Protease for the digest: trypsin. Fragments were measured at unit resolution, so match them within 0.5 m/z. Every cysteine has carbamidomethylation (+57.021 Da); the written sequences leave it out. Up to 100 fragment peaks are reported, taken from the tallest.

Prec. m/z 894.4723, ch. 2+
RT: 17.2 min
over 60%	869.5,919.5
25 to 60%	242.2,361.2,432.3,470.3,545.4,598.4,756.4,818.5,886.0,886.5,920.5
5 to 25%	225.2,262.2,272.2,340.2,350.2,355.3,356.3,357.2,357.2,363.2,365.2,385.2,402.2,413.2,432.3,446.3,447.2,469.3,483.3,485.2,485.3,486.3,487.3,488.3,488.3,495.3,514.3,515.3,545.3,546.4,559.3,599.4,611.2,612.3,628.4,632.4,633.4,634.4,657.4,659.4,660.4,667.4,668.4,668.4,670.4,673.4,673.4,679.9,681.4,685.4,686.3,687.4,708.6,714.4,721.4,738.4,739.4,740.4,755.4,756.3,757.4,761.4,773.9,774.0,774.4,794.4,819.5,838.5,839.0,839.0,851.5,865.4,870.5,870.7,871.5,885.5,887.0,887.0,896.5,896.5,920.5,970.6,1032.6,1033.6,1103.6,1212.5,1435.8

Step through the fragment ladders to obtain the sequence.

With a charge of 2+, the precursor at m/z 894.4723 amounts to 1786.930 Da as a neutral molecule.

Reading from the C-terminal end, the y series starts at water plus a proton (19.018):
y2 262.2: +243.2 = a gap that fits D + K/Q, or E + N, or G + W, or R + S (order open)
y3 361.2: +99.0 = V
y4 432.3: +71.1 = A
y5 545.4: +113.1 = L/I
y6 632.4: +87.0 = S
y7 761.4: +129.0 = E
y8 818.5: +57.1 = G
y9 919.5: +101.0 = T
y10 1032.6: +113.1 = L/I
y11 1103.6: +71.0 = A
Spacing between the final y ion and MH+: 684.3 = an unread stretch

b-ion ladder, read starting at the N-terminus, from a single proton (1.007):
b2 242.2: +241.2 = a gap that fits K/Q + L/I (order open)
b3 355.3: +113.1 = L/I
b4 470.3: +115.0 = D
b5 598.4: +128.1 = K/Q
b6 685.4: +87.0 = S
b7 756.4: +71.0 = A
b8 869.5: +113.1 = L/I
b9 970.6: +101.1 = T

The steps fix (241.2 Da)LD(K/Q)SALTGESLAV(243.2 Da), where a mass stands for residues that they leave open. Leu and Ile weigh the same, so both are written L.

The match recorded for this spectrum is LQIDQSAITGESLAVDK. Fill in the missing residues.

241.2 Da is LQ, whose residues add up to 241.143.
243.2 Da is DK, whose residues add up to 243.122.
The peptide's calculated mass is 1786.931 Da.

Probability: 99%
Labelled peaks: 225.2 b2-NH3, 242.2 b2, 262.2 y2, 355.3 b3, 356.3 b3 isotope, 361.2 y3, 432.3 y4, 470.3 b4, 545.4 y5, 546.4 y5 isotope, 598.4 b5, 599.4 b5 isotope, 632.4 y6, 657.4 a6, 667.4 b6-H2O, 668.4 b6-NH3, 685.4 b6, 686.3 b6 isotope, 738.4 b7-H2O, 739.4 b7-NH3, 740.4 b7-NH3 isotope, 756.4 b7, 757.4 b7 isotope, 761.4 y7, 773.9 y15++, 818.5 y8, 819.5 y8 isotope, 851.5 b8-H2O, 869.5 b8, 870.5 b8 isotope, 885.5 precursor-H2O++, 919.5 y9, 920.5 y9 isotope, 970.6 b9, 1032.6 y10, 1033.6 y10 isotope, 1103.6 y11